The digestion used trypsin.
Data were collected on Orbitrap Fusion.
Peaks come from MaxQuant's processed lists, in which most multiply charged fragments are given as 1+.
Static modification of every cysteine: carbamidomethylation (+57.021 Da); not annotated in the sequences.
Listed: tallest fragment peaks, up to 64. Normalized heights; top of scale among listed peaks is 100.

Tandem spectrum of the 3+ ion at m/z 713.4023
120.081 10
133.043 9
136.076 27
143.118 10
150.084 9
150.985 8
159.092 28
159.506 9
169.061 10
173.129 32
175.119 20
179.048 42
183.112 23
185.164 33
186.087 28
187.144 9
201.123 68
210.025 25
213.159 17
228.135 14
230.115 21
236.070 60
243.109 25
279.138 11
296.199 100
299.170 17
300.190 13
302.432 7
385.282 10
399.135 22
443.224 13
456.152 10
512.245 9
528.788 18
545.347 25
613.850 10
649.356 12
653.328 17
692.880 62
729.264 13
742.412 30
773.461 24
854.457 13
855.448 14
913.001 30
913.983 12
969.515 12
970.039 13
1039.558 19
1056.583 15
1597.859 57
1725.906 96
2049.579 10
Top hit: ISLVQNVSAAVPADLDTLRR
Estimated confidence: confident, 99%
PTMs: none | Molecular formula: C92H160N28O30 | Precursor error: -0.2 ppm | Explained intensity: 62% | Bond coverage: 12 of 19 | Residues whose order the peaks leave open: I1-S2, A10-V11, P12-D14, L15-D16, T17-R19
Identified fragments: 175.119 y1+, 545.347 y4+, 773.461 y6+, 1056.583 y9+, 528.788 y9++, 613.850 y11++, 649.356 y12++, 692.880 y13++, 742.412 y14++, 1597.859 y15+, 1725.906 y16+, 913.001 y17++, 201.123 b2+, 1039.558 y9-NH3+, 854.457 y16-H2O++, 183.112 b2-H2O+, 296.199 b3-H2O+, 173.129 a2+, 185.164 int(LV-CO), 213.159 int(LV), 228.135 int(VQ), 230.115 int(SAA), 243.109 int(QN), 300.190 int(SLV)